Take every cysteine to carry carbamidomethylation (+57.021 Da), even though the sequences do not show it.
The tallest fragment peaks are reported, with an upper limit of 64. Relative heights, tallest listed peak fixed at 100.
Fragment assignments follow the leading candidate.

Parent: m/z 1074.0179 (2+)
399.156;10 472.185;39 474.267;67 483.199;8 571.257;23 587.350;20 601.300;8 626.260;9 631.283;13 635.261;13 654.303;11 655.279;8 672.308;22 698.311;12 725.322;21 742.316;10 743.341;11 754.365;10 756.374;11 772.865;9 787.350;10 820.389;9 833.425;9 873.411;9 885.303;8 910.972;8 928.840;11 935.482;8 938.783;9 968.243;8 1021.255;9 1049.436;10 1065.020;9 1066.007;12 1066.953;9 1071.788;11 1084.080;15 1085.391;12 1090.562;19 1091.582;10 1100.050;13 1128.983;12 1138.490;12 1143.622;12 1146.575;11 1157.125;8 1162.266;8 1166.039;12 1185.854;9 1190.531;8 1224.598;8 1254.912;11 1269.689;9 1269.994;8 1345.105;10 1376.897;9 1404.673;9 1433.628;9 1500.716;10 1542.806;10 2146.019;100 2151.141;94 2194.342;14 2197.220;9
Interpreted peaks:
474.267 y4+
587.350 y5+ +L
833.425 y7+ +DM
1090.562 y10+ +GLS
1404.673 y12+ +WQ
472.185 b4+
571.257 b5+ +V
672.308 b6+ +T
743.341 b7+ +A
601.300 y11-NH3++
654.303 b6-H2O+
655.279 b6-NH3+
725.322 b7-H2O+
1065.020 parent-H2O++
Best candidate: NPEMVTAWQGLSDMLPTTR
Confidence in the match: 0.90
Elemental formula: C92H147N25O30S2 | Precursor mass error: +1.2 ppm | Intensity explained: 29% | Cleavages seen: 8 of 18 | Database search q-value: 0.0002 | Protein: Regulatory-associated protein of mTOR (RPTOR, Q8N122) | Protein's organism: Homo sapiens | Precursor neutral mass: 2146.021 Da | Residues whose order the peaks leave open: N1-M4, W8-Q9, G10-S12, D13-M14, P16-R19

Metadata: Organism of origin: Homo sapiens. Protease: trypsin. Acquisition instrument: timsTOF Pro. These are deconvoluted peaks, so an ion of higher charge, the precursor included, can appear at its 1+ m/z.